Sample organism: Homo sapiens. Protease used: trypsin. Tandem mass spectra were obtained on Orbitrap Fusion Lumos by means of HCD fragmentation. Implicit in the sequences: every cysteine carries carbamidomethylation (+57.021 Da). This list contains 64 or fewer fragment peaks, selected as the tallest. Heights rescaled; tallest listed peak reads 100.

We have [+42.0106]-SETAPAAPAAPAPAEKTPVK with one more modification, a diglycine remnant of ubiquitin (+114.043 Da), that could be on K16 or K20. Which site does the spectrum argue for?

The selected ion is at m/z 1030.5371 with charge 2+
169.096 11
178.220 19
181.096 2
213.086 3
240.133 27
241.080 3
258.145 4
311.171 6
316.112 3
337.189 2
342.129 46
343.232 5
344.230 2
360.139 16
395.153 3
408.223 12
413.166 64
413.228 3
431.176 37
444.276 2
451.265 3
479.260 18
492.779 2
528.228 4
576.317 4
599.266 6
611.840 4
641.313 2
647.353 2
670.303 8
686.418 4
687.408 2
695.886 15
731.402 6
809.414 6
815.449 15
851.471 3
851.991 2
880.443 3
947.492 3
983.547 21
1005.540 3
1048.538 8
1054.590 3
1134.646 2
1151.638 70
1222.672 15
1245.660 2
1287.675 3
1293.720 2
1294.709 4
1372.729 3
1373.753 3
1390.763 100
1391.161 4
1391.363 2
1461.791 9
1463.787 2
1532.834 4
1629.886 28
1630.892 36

The modified site is K16, giving [+42.0106]-SETAPAAPAAPAPAEK[+114.0429]TPVK. Checked against y3 at 343.232 and y4 at 444.276: K16 fits, no fit for K20.

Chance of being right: 99%
Matched peaks: {"1390.763": "y13", "1151.638": "y10", "413.166": "b4-18", "342.129": "b3-18", "431.176": "b4", "1630.892": "y16 isotope", "1629.886": "y16", "240.133": "internal APA", "983.547": "y8", "479.260": "internal PAAPAA", "360.139": "b3", "695.886": "y13^2+", "815.449": "y6", "1222.672": "y11", "408.223": "internal PAAPA", "169.096": "internal AP", "1461.791": "y14", "670.303": "b7", "311.171": "internal APAA", "731.402": "y14^2+", "599.266": "b6", "343.232": "y3", "1532.834": "y15", "528.228": "b5", "611.840": "y11^2+", "576.317": "y10^2+", "686.418": "y5", "1054.590": "y9", "241.080": "b2-18", "1372.729": "y13-18", "1373.753": "y13-17", "647.353": "y12^2+", "1293.720": "y12", "444.276": "y4"}